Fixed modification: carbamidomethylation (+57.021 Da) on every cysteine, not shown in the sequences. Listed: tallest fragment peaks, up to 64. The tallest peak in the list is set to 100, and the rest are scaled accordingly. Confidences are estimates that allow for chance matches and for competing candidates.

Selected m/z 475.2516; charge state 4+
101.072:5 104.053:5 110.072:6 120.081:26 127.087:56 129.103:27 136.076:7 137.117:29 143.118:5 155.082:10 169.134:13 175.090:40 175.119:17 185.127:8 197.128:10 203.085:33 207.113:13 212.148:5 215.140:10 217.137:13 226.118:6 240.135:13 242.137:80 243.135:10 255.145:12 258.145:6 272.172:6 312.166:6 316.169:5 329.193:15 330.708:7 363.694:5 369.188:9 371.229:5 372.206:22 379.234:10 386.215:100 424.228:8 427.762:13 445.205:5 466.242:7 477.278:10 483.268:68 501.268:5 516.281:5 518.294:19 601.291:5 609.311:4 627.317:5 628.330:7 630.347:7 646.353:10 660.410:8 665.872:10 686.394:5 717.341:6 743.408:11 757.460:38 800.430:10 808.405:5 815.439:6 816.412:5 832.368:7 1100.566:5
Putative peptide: AMIEKLEKEGAAGSPGGPR
Chance of being right: 0.99
Runners-up: none in contention
Modifications: none
Calculated monoisotopic mass: 1896.9727 Da
Error: +2.4 ppm
Share of listed intensity explained: 57%
Cleavages seen: 10 of 18
Protein: Smoothelin (SMTN, P53814)
Residues: 766-784
Protein's organism: Homo sapiens
Fragment matches: imm. M at 104.053; int. PG-CO at 127.087; int. PG at 155.082; a2 at 175.090; y1 at 175.119; b2 at 203.085; int. IE-CO at 215.140; int. EK-H2O at 240.135; y5++ at 242.137; int. IE at 243.135; y2-NH3 at 255.145; int. EK at 258.145; y2 at 272.172; y3-NH3 at 312.166; b3 at 316.169; y3 at 329.193; y4-NH3 at 369.188; int. IEK at 371.229; y4 at 386.215; y5-NH3 at 466.242; y5 at 483.268; y7-H2O at 609.311; y7 at 627.317; b6 at 686.394; y10-H2O at 808.405; b7 at 815.439
Likely also present: FGPQTLER/2 at m/z 474.25, with y4 at 518.294; y5 at 646.353; y6 at 743.408; y7 at 800.430

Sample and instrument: The sample was sourced from Homo sapiens. Digest: trypsin. Fragmentation was done with HCD.